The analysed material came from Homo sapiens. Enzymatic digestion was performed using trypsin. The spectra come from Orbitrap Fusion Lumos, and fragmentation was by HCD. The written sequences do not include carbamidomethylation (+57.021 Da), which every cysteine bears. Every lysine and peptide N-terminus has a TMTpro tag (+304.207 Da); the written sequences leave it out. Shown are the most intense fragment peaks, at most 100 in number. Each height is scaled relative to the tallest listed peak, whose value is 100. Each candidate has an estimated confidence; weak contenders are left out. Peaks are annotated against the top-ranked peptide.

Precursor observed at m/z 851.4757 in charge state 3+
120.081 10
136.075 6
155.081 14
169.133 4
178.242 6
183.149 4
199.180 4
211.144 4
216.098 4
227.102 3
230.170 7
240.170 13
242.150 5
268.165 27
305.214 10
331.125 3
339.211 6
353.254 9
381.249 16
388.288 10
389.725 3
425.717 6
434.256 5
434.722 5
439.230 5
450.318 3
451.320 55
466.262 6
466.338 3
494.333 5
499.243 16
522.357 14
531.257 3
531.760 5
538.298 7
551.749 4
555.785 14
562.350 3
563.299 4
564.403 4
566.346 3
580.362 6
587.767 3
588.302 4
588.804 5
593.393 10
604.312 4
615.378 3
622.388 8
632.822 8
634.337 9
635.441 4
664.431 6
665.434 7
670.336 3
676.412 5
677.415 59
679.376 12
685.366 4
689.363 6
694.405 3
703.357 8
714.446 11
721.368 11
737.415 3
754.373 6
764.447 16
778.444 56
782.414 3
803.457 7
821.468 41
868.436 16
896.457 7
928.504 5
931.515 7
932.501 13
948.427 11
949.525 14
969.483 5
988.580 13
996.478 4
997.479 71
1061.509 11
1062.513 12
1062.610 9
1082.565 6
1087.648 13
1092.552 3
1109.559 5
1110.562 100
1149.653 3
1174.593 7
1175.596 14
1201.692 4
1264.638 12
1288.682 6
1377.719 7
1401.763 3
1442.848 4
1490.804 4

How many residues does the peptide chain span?
It contains 18 residues.

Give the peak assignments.
451.32 y1 +K | 580.36 y2 +E | 677.42 y3 +P | 339.21 y3^2 | 764.45 y4 +S | 821.47 y5 +G | 949.53 y6 +Q | 1062.61 y7 +I | 1442.85 y11 | 434.26 b1 +E | 563.30 b2 +E | 634.34 b3 +A | 721.37 b4 +S | 868.44 b5 +F | 997.48 b6 +E | 1110.56 b7 +L | 1264.64 b9 +PG | 1377.72 b10 +L | 1490.80 b11 +L | 562.35 y2-18 | 803.46 y5-18 | 931.52 y6-18 | 932.50 y6-17 | 466.26 y6-18^2 | 703.36 b4-18 | 1092.55 b7-18 | 969.48 a6 | 1082.57 a7 | 155.08 internal PG | 183.15 internal LP-28 | 211.14 internal LP | 227.10 internal PE | 242.15 internal IQ | 268.17 internal LPG | 381.25 internal LPGL | 494.33 internal PGLLI | 622.39 internal PGLLIQ | 120.08 immonium F | 305.21 tag ion

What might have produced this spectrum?
EEASFELPGLLIQGSPEK, 0.99
Probably co-isolated: SYDYDLIIIGGGSGGLAAAK, charge 3, m/z 850.47; its peaks: 522.36 y2 | 593.39 y3 | 664.43 y4 | 670.34 b3 | 948.43 b5 | 1061.51 b6 | 1149.65 y11 | 1174.59 b7